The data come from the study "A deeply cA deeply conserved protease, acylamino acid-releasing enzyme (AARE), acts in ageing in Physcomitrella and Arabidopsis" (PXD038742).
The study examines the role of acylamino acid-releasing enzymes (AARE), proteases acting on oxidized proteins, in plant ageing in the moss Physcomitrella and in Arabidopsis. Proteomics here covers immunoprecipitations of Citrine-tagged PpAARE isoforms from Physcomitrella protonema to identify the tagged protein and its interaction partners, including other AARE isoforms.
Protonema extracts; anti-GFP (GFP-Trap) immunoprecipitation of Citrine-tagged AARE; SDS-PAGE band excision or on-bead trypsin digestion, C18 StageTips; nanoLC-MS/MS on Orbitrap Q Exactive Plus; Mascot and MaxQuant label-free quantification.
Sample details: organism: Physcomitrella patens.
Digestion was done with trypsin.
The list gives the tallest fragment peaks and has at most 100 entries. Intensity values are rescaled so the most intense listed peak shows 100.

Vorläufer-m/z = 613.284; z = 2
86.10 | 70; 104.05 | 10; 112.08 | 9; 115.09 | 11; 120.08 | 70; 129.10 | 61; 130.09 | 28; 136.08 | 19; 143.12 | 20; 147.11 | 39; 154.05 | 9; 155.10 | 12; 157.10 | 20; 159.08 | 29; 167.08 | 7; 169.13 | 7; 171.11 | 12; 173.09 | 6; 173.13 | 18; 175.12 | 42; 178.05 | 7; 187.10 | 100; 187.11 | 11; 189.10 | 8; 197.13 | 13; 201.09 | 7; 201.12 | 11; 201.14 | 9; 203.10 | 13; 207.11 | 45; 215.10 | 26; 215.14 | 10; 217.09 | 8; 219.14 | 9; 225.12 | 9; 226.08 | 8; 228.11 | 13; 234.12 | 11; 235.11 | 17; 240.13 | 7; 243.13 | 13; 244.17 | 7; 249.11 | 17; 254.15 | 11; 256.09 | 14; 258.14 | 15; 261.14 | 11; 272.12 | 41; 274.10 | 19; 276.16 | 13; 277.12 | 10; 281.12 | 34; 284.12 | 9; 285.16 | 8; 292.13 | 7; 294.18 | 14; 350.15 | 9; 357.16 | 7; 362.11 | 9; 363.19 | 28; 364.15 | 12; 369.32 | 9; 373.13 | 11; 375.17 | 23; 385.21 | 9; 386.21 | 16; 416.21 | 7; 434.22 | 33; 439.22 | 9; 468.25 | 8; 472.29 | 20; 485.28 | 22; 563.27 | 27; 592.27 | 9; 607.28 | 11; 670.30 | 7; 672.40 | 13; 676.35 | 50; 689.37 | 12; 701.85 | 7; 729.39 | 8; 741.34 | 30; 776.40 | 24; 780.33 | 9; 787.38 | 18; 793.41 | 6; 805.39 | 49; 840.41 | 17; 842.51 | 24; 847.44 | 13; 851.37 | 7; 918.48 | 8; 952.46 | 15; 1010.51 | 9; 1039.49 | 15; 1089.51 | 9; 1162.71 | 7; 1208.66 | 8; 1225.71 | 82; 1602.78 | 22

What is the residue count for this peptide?
Peptide length = 11 residues.

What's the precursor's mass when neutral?
Multiplying (m/z − 1.00728) by 2 gives a neutral mass of 1224.553 Da.

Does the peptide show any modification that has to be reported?
The answer is no.

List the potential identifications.
ADSFELEASEK
Probability: 99%

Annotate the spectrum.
{"y1": 147.11, "y2": 276.16, "y3": 363.19, "y4": 434.22, "y5": 563.27, "y6": 676.35, "y7": 805.39, "y8": 952.46, "y9": 1039.49, "b3": 274.10, "y1-H2O": 129.10, "y1-NH3": 130.09, "y2-H2O": 258.14, "y4-H2O": 416.21, "y7-H2O": 787.38, "b3-H2O": 256.09, "a2": 159.08, "internal-SFE": 364.15, "immonium L/I": 86.10, "immonium F": 120.08}